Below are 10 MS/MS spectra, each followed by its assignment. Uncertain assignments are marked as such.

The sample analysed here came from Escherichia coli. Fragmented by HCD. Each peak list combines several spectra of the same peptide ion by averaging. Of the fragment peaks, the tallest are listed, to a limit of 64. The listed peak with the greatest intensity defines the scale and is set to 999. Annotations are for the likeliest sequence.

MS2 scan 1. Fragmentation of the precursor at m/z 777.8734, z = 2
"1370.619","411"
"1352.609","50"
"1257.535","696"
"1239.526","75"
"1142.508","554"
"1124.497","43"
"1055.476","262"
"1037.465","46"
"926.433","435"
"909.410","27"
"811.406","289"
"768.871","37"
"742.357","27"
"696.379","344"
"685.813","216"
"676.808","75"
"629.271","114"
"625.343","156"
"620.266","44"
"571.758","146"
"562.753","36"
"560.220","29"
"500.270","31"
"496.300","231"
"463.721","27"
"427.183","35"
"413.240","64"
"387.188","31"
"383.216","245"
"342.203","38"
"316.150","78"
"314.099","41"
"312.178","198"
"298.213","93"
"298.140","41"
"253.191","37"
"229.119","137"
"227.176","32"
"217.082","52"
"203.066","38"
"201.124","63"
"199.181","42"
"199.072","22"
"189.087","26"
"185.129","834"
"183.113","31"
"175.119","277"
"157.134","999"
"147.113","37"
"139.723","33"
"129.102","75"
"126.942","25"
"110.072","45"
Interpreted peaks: 110.072: imm. H, 157.134: a2, 175.119: y1, 185.129: b2, 189.087: internal SE-CO, 199.072: internal SE-H2O, 199.181: internal IL-CO, 201.124: internal LD-CO, 203.066: internal DS, 217.082: internal SE, 227.176: internal IL, 229.119: internal LD, 298.140: internal LDS-H2O, 298.213: b3, 312.178: y2, 316.150: internal LDS, 342.203: internal ILD, 383.216: y3, 413.240: b4, 463.721: y8++, 496.300: y4, 500.270: b5, 562.753: y10-H2O++, 571.758: y10++, 620.266: y11-H2O++, 625.343: y5, 629.271: y11++, 676.808: y12-H2O++, 685.813: y12++, 696.379: y6, 742.357: y13++, 768.871: precursor-H2O++, 811.406: y7, 909.410: y8-NH3, 926.433: y8, 1037.465: y9-H2O, 1055.476: y9, 1124.497: y10-H2O, 1142.508: y10, 1239.526: y11-H2O, 1257.535: y11, 1352.609: y12-H2O, 1370.619: y12
Potential peptides:
1. AILDSEDDAELAHR: 99%

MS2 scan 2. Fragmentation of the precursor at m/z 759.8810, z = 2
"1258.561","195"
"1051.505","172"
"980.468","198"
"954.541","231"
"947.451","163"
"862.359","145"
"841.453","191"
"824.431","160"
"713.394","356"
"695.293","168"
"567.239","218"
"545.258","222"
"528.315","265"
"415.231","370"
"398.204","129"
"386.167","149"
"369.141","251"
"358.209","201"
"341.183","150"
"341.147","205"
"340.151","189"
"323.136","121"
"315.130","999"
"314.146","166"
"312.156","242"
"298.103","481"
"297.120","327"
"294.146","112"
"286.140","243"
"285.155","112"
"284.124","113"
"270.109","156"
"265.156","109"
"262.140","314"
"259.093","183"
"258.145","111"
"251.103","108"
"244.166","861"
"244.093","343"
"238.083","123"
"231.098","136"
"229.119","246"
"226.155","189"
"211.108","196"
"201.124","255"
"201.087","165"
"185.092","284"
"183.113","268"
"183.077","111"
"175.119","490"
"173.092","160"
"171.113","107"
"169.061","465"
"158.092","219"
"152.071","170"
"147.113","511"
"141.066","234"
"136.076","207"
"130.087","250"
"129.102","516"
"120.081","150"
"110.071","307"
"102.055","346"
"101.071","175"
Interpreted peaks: 101.071: imm. Q, 102.055: imm. E, 129.102: y1-H2O, 130.087: y1-NH3, 136.076: imm. Y, 147.113: y1, 158.092: a2, 169.061: b2-NH3, 171.113: internal LG, 173.092: internal EA-CO, 183.077: internal EA-H2O, 201.087: internal EA, 226.155: y2-H2O, 244.093: internal NE, 244.166: y2, 251.103: internal AY[Oxidation], 285.155: internal LGN, 297.120: b3-H2O, 298.103: b3-NH3, 314.146: internal QGQ, 315.130: b3, 341.183: y3-NH3, 358.209: y3, 369.141: b4-NH3, 386.167: b4, 398.204: y4-NH3, 415.231: y4, 528.315: y5, 713.394: y7, 824.431: y8-NH3, 841.453: y8, 954.541: y9, 1258.561: b12-NH3
Potential peptides:
1. ANEAY[Oxidation]LQGQLGNPK: 98%

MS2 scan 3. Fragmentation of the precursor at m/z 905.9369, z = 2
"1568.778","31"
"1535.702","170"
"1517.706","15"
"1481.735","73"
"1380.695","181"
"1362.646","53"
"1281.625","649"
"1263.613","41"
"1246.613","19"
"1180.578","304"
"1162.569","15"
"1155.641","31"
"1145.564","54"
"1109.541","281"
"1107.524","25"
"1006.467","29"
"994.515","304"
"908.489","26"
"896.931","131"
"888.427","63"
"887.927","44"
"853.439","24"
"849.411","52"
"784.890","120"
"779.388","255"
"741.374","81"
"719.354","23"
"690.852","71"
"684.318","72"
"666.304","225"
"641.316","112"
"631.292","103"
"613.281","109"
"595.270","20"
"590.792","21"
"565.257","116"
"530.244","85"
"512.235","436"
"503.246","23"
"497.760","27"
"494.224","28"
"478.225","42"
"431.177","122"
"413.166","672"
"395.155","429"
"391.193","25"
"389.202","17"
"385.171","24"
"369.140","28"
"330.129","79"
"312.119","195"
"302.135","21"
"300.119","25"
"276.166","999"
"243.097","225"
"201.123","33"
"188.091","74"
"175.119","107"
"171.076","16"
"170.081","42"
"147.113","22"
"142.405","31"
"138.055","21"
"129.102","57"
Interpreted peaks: 175.119: y1, 201.123: internal TV, 243.097: b2, 276.166: y2, 302.135: a3, 312.119: b3-H2O, 330.129: b3, 389.202: internal STVT, 391.193: y3, 413.166: b4-H2O, 431.177: b4, 478.225: y4, 497.760: y9++, 512.235: b5-H2O, 530.244: b5, 565.257: y5, 590.792: y11++, 613.281: b6-H2O, 631.292: b6, 641.316: y12++, 666.304: y6, 684.318: b7-H2O, 690.852: y13++, 741.374: y14++, 779.388: y7, 784.890: y15++, 849.411: y16++, 896.931: precursor-H2O++, 994.515: y9, 1109.541: y10, 1145.564: b11, 1162.569: y11-H2O, 1180.578: y11, 1246.613: b12, 1263.613: y12-H2O, 1281.625: y12, 1380.695: y13, 1481.735: y14, 1517.706: b15-H2O, 1535.702: b15, 1568.778: y15
Potential peptides:
1. [Acetyl]-AESTVTADSKLTSSDTR: 99%

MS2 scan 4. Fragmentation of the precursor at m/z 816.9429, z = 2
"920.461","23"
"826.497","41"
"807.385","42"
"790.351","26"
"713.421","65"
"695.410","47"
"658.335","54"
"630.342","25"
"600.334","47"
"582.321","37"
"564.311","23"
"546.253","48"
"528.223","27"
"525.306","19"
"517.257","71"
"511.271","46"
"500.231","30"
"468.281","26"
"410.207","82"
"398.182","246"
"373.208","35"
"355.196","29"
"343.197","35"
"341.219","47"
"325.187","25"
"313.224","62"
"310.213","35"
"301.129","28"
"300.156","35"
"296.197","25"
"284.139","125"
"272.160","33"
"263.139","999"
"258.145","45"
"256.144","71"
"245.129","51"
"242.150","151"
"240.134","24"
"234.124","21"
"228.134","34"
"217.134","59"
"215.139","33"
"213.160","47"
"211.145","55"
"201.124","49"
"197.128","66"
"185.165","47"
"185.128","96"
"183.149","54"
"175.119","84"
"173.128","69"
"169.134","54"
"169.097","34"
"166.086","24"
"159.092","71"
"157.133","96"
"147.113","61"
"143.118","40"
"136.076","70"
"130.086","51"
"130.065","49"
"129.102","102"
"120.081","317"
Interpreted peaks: 120.081: imm. F, 157.133: a2, 159.092: imm. W, 166.086: y1, 173.128: internal VT-CO, 183.149: internal LP-CO, 185.128: b2, 201.124: internal VT, 211.145: internal LP, 240.134: internal GVT-H2O, 242.150: b3, 245.129: y2-H2O, 256.144: internal PW-CO, 258.145: internal GVT, 263.139: y2, 272.160: internal TGI, 284.139: internal PW, 301.129: internal WN, 313.224: a4, 341.219: b4, 373.208: internal TTGI, 398.182: internal PWN, 410.207: y3, 511.271: internal LPWN, 525.306: b6-H2O, 582.321: b7-H2O, 600.334: b7, 695.410: b8-H2O, 713.421: b8, 790.351: y6-NH3, 807.385: y6, 826.497: b9, 920.461: y7
Potential peptides:
1. ALGVTTGILPWNFPF: 99%

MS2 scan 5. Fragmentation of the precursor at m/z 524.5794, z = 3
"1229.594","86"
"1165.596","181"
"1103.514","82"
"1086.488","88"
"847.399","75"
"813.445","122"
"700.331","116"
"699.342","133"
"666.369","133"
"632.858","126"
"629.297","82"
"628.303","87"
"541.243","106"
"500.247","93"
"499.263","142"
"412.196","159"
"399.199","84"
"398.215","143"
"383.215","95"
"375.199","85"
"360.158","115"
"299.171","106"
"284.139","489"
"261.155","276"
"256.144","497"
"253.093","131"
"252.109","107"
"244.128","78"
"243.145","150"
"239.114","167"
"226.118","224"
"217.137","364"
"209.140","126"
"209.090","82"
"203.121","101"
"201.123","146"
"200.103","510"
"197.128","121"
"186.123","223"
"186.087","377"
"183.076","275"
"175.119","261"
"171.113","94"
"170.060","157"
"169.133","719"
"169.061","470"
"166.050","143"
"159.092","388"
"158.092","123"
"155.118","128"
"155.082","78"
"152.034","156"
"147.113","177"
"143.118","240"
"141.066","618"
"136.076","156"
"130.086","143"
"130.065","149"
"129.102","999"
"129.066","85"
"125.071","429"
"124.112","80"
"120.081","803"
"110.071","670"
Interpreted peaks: 110.071: imm. H, 120.081: imm. F, 129.102: y1-H2O, 130.086: y1-NH3, 147.113: y1, 158.092: a2, 159.092: imm. W, 169.061: b2-NH3, 186.087: b2, 200.103: y3++, 244.128: y2-H2O, 399.199: y3, 412.196: internal PWQ, 500.247: y4, 629.297: y5, 700.331: y6, 847.399: y7, 1086.488: y9-NH3, 1103.514: y9
Potential peptides:
1. ANPWQQFAETHN[Deamidated]K: 65%
2. ANPWQQ[Deamidated]FAETHNK: 15%
3. ANPWQ[Deamidated]QFAETHNK: 10%
4. AN[Deamidated]PWQQFAETHNK: 5%

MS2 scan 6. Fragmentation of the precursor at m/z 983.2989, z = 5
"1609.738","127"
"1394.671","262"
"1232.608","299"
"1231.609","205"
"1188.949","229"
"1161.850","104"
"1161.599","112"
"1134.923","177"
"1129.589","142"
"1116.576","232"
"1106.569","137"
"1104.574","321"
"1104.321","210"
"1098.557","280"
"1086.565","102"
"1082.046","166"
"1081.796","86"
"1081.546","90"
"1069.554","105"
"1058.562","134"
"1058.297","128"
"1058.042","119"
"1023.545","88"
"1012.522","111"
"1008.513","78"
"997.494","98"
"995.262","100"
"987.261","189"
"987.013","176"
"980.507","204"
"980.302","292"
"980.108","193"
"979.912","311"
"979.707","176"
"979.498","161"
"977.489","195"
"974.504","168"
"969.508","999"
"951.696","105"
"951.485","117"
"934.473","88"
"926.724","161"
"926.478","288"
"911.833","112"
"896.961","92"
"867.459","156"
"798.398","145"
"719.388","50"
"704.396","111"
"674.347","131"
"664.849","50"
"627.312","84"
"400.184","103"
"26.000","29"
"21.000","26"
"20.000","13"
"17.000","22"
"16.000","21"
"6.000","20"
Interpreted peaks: 400.184: b4, 674.347: y11++, 704.396: y6, 798.398: b15++, 867.459: y7, 951.485: y8-NH3, 974.504: b10-H2O, 979.707: precursor-H2O^5, 979.912: precursor-NH3^5, 980.108: precursor-NH3^5 iso1, 980.302: precursor-NH3^5 iso2, 980.507: precursor-NH3^5 iso3, 997.494: y16++, 1106.569: y28+++, 1134.923: b31+++, 1394.671: b26-H2O++
Potential peptides:
1. AAQEVAN[Deamidated]HLGTVHHEIHFTVQEGLDAIRDVIYHIETYDVTTIR: 60%

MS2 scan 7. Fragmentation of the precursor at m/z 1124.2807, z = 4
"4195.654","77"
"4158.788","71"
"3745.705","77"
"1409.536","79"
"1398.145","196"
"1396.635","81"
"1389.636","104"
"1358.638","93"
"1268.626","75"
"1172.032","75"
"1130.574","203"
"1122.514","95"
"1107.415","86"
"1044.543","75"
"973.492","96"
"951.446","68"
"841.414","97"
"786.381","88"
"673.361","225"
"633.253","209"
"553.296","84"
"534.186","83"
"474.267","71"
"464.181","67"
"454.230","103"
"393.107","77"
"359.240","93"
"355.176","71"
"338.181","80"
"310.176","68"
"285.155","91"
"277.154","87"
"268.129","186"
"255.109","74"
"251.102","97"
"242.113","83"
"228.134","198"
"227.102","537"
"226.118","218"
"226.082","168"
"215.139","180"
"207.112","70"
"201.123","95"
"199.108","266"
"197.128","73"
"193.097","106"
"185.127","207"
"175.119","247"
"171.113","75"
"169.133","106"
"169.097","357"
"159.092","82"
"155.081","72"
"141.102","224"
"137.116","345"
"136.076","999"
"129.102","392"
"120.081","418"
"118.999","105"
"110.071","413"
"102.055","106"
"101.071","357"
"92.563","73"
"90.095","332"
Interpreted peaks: 101.071: imm. Q, 102.055: imm. E, 110.071: imm. H, 136.076: imm. Y, 175.119: y1, 226.118: b3-CH4SO, 338.181: internal HSL, 359.240: y3, 474.267: y4, 534.186: b5, 633.253: b6, 673.361: y6, 841.414: b15-H2O++, 973.492: b9, 1130.574: y10, 1389.636: y24-NH3++, 1398.145: y24++
Potential peptides:
1. AAM[Oxidation]EDVLKVQDQNQIPELN[Deamidated]VYQCGTYQMHSLQEAQDIAR: 55%

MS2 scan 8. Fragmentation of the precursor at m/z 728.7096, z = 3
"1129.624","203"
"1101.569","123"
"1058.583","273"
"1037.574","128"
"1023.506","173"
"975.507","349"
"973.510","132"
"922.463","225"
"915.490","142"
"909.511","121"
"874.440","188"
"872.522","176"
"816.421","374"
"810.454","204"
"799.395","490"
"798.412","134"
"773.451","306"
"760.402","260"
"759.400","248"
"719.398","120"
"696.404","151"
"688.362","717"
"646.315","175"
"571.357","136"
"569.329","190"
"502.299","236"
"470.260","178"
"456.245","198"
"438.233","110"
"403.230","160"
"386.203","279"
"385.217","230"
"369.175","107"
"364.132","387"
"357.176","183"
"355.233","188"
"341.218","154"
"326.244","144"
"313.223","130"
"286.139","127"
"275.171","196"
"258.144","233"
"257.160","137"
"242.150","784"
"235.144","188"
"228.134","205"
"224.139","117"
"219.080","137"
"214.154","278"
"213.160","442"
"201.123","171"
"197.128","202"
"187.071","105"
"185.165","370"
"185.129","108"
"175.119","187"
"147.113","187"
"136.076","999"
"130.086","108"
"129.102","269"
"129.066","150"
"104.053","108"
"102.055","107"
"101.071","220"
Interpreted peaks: 101.071: a2, 102.055: imm. E, 129.066: b2, 129.102: y1-H2O, 130.086: y1-NH3, 147.113: y1, 185.165: internal LV-CO, 187.071: internal GE, 213.160: internal LV, 214.154: a3, 224.139: b3-H2O, 228.134: internal VQ, 242.150: b3, 257.160: y2-H2O, 258.144: y2-NH3, 275.171: y2, 286.139: internal GEV, 313.223: a4, 341.218: b4, 355.233: internal ILGA, 357.176: internal EVQ, 385.217: y3-H2O, 386.203: y3-NH3, 403.230: y3, 438.233: b5-H2O, 456.245: b5, 502.299: y4, 569.329: b6, 688.362: y6, 798.412: y7-H2O, 799.395: y7-NH3, 816.421: y7, 915.490: y8, 922.463: y18++
Potential peptides:
1. AGLVDILGASGAEN[Deamidated]VQGEVQQK: 99%

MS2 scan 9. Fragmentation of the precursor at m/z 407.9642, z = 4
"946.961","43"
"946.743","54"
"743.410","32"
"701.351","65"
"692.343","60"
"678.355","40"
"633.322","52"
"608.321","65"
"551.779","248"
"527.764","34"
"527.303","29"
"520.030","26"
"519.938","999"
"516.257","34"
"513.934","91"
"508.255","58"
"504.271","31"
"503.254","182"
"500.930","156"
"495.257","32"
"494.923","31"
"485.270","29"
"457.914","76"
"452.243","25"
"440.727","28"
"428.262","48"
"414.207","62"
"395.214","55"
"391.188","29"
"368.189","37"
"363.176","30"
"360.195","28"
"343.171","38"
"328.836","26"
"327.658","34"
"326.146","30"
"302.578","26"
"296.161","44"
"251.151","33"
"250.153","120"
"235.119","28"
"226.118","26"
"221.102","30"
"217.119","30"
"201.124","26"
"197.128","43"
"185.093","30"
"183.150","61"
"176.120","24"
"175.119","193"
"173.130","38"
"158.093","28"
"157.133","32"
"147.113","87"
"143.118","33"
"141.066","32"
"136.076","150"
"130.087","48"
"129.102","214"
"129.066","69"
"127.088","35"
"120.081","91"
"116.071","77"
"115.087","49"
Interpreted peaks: 129.066: b2, 158.093: y1-NH3, 173.130: internal LS-CO, 175.119: y1, 176.120: y1 iso1, 185.093: internal PS, 201.124: internal LS, 343.171: internal GER, 368.189: y9+++, 391.188: y3, 395.214: y6++, 414.207: b4, 457.914: y11+++, 500.930: y12+++, 503.254: y8++, 504.271: y4, 519.938: y13+++, 551.779: y9++, 608.321: y10++, 633.322: y5
Potential peptides:
1. AGERLPSERELSER: 99%

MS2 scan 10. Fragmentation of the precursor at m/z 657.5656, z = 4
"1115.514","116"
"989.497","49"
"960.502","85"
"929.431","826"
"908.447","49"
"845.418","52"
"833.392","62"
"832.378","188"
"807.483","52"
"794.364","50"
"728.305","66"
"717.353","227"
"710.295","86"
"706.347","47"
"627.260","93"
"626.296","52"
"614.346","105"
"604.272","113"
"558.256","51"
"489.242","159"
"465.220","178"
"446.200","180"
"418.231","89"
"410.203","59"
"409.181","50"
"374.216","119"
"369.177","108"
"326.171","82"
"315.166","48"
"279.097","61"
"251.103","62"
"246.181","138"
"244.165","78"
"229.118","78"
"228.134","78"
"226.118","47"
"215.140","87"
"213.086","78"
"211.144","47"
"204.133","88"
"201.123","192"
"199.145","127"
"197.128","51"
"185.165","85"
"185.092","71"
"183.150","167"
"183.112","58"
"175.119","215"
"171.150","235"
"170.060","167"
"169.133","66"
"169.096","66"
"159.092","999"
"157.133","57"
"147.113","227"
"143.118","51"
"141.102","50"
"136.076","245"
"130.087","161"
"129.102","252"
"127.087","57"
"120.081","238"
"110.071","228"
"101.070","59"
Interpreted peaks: 110.071: imm. H, 129.102: y1-H2O, 130.087: y1-NH3, 136.076: imm. Y, 147.113: y1, 246.181: y2, 418.231: y4, 614.346: y6, 627.260: b6, 710.295: b7-H2O, 728.305: b7, 845.418: y16++, 960.502: y10
Potential peptides:
1. AM[Oxidation]HGVDTPIDYLNSHGTSTPVGDVK: 90%